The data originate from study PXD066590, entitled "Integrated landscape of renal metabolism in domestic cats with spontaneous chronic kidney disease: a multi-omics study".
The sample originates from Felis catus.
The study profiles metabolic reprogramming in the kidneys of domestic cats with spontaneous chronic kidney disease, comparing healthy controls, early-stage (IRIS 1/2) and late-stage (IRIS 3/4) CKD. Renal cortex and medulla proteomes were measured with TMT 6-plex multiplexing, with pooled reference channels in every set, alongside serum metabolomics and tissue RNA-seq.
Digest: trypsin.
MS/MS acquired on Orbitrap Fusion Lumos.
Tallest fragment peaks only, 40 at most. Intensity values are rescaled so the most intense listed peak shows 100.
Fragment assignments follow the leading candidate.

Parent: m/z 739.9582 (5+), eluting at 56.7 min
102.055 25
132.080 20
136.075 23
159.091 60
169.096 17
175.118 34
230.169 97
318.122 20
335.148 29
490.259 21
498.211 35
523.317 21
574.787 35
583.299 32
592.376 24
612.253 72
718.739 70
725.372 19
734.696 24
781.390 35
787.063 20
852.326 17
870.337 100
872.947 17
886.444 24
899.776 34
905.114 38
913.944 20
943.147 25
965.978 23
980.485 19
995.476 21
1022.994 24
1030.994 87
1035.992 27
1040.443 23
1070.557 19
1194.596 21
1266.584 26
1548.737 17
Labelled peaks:
y1: 175.118
y2: 335.148
y3: 498.211
y4: 612.253
y6: 870.337
y8: 1040.443
b8²⁺: 583.299
b16³⁺: 787.063
b20³⁺: 905.114
y2-NH3: 318.122
y6-H2O: 852.326
b8-NH3²⁺: 574.787
internal AP: 169.096
internal PHK[TMT6plex]: 592.376
imm E: 102.055
imm Y: 136.075
imm W: 159.091
tag ion: 230.169
Sequence: WSDNAPHK[TMT6plex]PNYSPDK[TMT6plex]YPAEGLEENYC[Carbamidomethyl]R - highly likely, 90%
Modifications: a TMT 6/10/11-plex tag on K8, a TMT 6/10/11-plex tag on K15 and carbamidomethylation on C26
Molecular formula: C158[13C]8H241N41[15N]2O51S
Theoretical neutral mass: 3694.7516 Da
Share of listed intensity explained: 53%
Cleavages seen: 9 of 26
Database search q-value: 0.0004